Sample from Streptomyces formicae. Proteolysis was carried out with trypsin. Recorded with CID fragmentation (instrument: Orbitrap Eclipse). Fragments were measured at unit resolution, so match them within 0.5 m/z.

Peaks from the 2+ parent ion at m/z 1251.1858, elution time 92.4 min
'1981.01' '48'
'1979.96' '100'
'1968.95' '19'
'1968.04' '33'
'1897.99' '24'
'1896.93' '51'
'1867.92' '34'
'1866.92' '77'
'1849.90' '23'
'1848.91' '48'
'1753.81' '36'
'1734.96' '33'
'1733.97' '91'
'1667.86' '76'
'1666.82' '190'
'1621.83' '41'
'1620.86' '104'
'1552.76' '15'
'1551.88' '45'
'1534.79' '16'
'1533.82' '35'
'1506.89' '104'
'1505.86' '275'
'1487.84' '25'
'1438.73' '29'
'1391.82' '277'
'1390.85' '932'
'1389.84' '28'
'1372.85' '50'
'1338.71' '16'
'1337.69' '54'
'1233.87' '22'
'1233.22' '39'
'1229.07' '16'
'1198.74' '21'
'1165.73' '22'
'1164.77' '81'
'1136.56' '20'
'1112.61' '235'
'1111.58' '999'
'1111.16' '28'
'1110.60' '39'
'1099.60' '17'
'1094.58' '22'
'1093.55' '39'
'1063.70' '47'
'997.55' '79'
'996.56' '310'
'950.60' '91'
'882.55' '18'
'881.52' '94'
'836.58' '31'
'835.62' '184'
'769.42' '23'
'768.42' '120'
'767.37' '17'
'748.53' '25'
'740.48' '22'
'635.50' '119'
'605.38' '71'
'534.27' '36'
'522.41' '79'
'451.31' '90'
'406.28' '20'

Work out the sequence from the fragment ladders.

The precursor at m/z 1251.1858, charge 2+, has a neutral mass of 2500.357 Da.

y ladder (C-terminus first), start = water + proton (19.018):
y1 451.31: +432.29 = K(+304.21)
y2 522.41: +71.10 = A
y3 635.50: +113.09 = L/I
y4 748.53: +113.03 = L/I
y5 835.62: +87.09 = S
y6 950.60: +114.98 = D
y7 1063.70: +113.10 = L/I
y8 1164.77: +101.07 = T
y10 1390.85: +226.08 = a gap that could be E + P, or L/I + L/I
y11 1505.86: +115.01 = D
y12 1620.86: +115.00 = D
y13 1733.97: +113.11 = L/I
y14 1896.93: +162.96 = Y
y15 1968.04: +71.11 = A
What is left from the last y ion to MH+: 533.32 = a gap that could be D + N, or Q + T, after taking off the terminal +304.21

Reading the b ions from the N-terminus, with a proton (1.007) as the start:
b1 406.28: +405.27 = T with the terminal +304.21
b2 534.27: +127.99 = Q
b3 605.38: +71.11 = A
b4 768.42: +163.04 = Y
b5 881.52: +113.10 = L/I
b6 996.56: +115.04 = D
b7 1111.58: +115.02 = D
b9 1337.69: +226.11 = a gap that could be E + P, or L/I + L/I
b10 1438.73: +101.04 = T
b11 1551.88: +113.15 = L/I
b12 1666.82: +114.94 = D
b13 1753.81: +86.99 = S
b14 1866.92: +113.11 = L/I
b15 1979.96: +113.04 = L/I
The whole peptide (MH+ - H2O) lies 503.39 above the last b ion, matching a gap that could be A + K(+304.21)

Combined: [+304.2071]-TQAYLDD[226.11]TLDSLLAK[+304.2071]. These steps give only the mass of each gap. Any L could be I.

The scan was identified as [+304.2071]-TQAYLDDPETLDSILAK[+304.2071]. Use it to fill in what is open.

226.11 Da is PE, whose residues add up to 226.095.
Calculated mass 2500.356 Da; observed 2500.357 Da.

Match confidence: 99%
Peaks accounted for:
  406.28 b1
  451.31 y1
  522.41 y2
  534.27 b2
  605.38 b3
  635.50 y3
  740.48 a4
  748.53 y4
  768.42 b4
  769.42 b4 isotope
  835.62 y5
  836.58 y5 isotope
  881.52 b5
  882.55 b5 isotope
  950.60 y6
  996.56 b6
  997.55 b6 isotope
  1063.70 y7
  1093.55 b7-H2O
  1111.58 b7
  1112.61 b7 isotope
  1164.77 y8
  1165.73 y8 isotope
  1337.69 b9
  1338.71 b9 isotope
  1372.85 y10-H2O
  1390.85 y10
  1391.82 y10 isotope
  1438.73 b10
  1487.84 y11-H2O
  1505.86 y11
  1506.89 y11 isotope
  1533.82 b11-H2O
  1551.88 b11
  1552.76 b11 isotope
  1620.86 y12
  1621.83 y12 isotope
  1666.82 b12
  1667.86 b12 isotope
  1733.97 y13
  1734.96 y13 isotope
  1753.81 b13
  1848.91 b14-H2O
  1866.92 b14
  1867.92 b14 isotope
  1896.93 y14
  1897.99 y14 isotope
  1968.04 y15
  1968.95 y15 isotope
  1979.96 b15
  1981.01 b15 isotope